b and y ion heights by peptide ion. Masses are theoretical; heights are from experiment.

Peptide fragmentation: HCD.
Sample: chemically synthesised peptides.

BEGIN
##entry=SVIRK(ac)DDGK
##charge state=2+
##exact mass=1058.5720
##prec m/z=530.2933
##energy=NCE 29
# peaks
147.113 <17> y1
187.108 <16> b2
204.134 <83> y2
319.161 <30> y3
428.730 <3> b7++
437.243 <12> y7++
456.293 <4> b4
486.777 <3> y8++
604.294 <4> y5
626.398 <2> b5
741.425 <42> b6
760.395 <5> y6
856.452 <100> b7
873.479 <14> y7
913.474 <20> b8
END

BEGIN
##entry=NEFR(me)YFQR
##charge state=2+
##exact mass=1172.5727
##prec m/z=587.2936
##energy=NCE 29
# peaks
175.119 <25> y1
244.093 <15> b2
303.178 <2> y2
391.161 <6> b3
450.246 <8> y3
465.751 <100> y6++
530.272 <1> y7++
561.278 <6> b4
613.309 <20> y4
724.341 <5> b5
871.410 <9> b6
999.468 <17> b7
END

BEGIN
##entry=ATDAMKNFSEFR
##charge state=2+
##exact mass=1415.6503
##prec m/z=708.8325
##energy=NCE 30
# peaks
173.092 <9> b2
175.119 <12> y1
288.119 <44> b3
322.187 <38> y2
359.156 <51> b4
451.230 <2> y3
464.238 <17> y7++
490.197 <12> b5
529.758 <9> y8++
538.262 <18> y4
565.277 <30> y9++
618.292 <2> b6
622.790 <40> y10++
673.314 <28> y11++
685.330 <33> y5
732.334 <6> b7
799.373 <100> y6
879.403 <4> b8
927.468 <79> y7
1058.509 <43> y8
1095.478 <6> b10
1129.546 <14> y9
1244.573 <15> y10
END

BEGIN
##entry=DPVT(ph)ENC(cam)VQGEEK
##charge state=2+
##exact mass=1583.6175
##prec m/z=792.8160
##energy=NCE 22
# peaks
147.113 <8> y1
213.087 <16> b2
276.155 <26> y2
312.155 <46> b3
405.198 <6> y3
462.219 <56> y4
493.169 <7> b4
590.278 <43> y5
622.212 <31> b5
689.346 <12> y6
735.303 <100> y12++
736.255 <14> b6
849.377 <31> y7
896.286 <10> b7
963.420 <73> y8
995.354 <15> b8
1092.463 <24> y9
1123.413 <23> b9
1273.477 <48> y10
1309.477 <11> b11
1438.519 <6> b12
END

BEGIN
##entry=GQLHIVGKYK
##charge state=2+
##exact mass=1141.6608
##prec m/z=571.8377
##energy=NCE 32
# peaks
147.113 <78> y1
186.087 <100> b2
299.171 <15> b3
310.176 <57> y2
422.756 <60> y7++
436.230 <66> b4
438.271 <5> y3
479.298 <45> y8++
495.293 <44> y4
543.327 <8> y9++
549.314 <67> b5
594.361 <80> y5
648.383 <41> b6
705.404 <14> b7
707.445 <72> y6
833.499 <19> b8
844.504 <66> y7
957.588 <29> y8
END

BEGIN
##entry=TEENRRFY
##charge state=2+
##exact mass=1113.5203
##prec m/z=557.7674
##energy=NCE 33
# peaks
182.081 <28> y1
231.098 <65> b2
321.180 <6> y4++
329.150 <12> y2
360.140 <8> b3
378.201 <100> y5++
393.696 <49> b6++
442.722 <75> y6++
467.230 <24> b7++
485.251 <24> y3
507.244 <13> y7++
630.284 <8> b5
933.454 <2> b7
END

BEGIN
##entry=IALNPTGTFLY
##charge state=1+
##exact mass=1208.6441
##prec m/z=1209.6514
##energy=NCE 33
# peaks
185.128 <25> b2
298.213 <13> b3
412.255 <29> b4
509.308 <6> b5
543.281 <2> y4
610.356 <9> b6
667.377 <6> b7
701.350 <2> y6
768.425 <13> b8
798.403 <100> y7
912.446 <6> y8
915.493 <16> b9
1028.578 <6> b10
END

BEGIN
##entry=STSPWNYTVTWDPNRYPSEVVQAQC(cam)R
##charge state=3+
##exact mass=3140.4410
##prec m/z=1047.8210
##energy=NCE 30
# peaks
175.119 <2> y1
189.087 <1> b2
534.245 <3> y4
662.304 <5> y5
746.870 <1> y12++
761.372 <6> y6
803.891 <1> y13++
836.357 <3> b7
852.418 <100> y14++
860.441 <4> y7
909.931 <11> y15++
1002.971 <14> y16++
1036.473 <1> b9
1053.495 <38> y17++
1103.029 <21> y18++
1153.553 <40> y19++
1173.568 <9> y10
1235.084 <18> y20++
1292.106 <23> y21++
1336.631 <2> y11
1385.146 <8> y22++
1433.672 <11> y23++
END

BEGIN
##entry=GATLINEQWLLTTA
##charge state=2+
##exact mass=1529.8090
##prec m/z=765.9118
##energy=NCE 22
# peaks
191.103 <100> y2
230.114 <21> b3
292.150 <84> y3
343.198 <55> b4
405.234 <32> y4
456.282 <71> b5
518.318 <14> y5
699.367 <16> b7
704.398 <16> y6
827.426 <17> b8
1013.505 <39> b9
1075.542 <17> y9
1126.589 <58> b10
1239.673 <47> b11
1340.721 <16> b12
END

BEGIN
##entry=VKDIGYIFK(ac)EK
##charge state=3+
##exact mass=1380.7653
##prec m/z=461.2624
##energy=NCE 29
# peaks
147.113 <3> y1
228.171 <2> b2
276.155 <12> y2
297.168 <11> y4++
343.198 <4> b3
353.710 <4> y5++
446.261 <31> y3
456.282 <2> b4
513.303 <7> b5
593.329 <100> y4
641.856 <3> y10++
676.366 <38> b6
706.413 <21> y5
789.451 <6> b7
869.477 <1> y6
END

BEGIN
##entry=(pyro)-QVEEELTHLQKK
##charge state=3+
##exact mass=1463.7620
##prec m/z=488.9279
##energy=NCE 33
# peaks
147.113 <75> y1
211.108 <79> b2
275.208 <38> y2
327.208 <42> y5++
340.150 <22> b3
377.732 <89> y6++
403.266 <22> y3
434.274 <91> y7++
498.795 <98> y8++
516.350 <40> y4
563.317 <100> y9++
627.838 <73> y10++
653.409 <45> y5
754.457 <46> y6
867.541 <16> y7
996.584 <7> y8
END

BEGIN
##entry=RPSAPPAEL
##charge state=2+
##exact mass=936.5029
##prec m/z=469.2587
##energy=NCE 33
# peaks
132.102 <36> y1
254.161 <3> b2
255.145 <55> b5++
261.145 <3> y2
303.672 <12> b6++
339.190 <4> b7++
341.193 <3> b3
403.711 <3> b8++
412.230 <84> b4
429.234 <3> y4
509.283 <21> b5
526.287 <9> y5
606.336 <3> b6
677.373 <100> b7
806.416 <60> b8
END

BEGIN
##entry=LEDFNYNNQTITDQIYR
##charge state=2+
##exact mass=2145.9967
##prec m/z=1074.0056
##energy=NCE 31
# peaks
175.119 <24> y1
243.134 <24> b2
338.182 <42> y2
358.161 <49> b3
451.266 <20> y3
505.229 <6> b4
579.325 <56> y4
619.272 <10> b5
694.352 <31> y5
782.336 <15> b6
795.400 <100> y6
908.484 <46> y7
1009.531 <72> y8
1137.590 <32> y9
1251.633 <48> y10
1365.676 <68> y11
1528.739 <36> y12
1642.782 <19> y13
END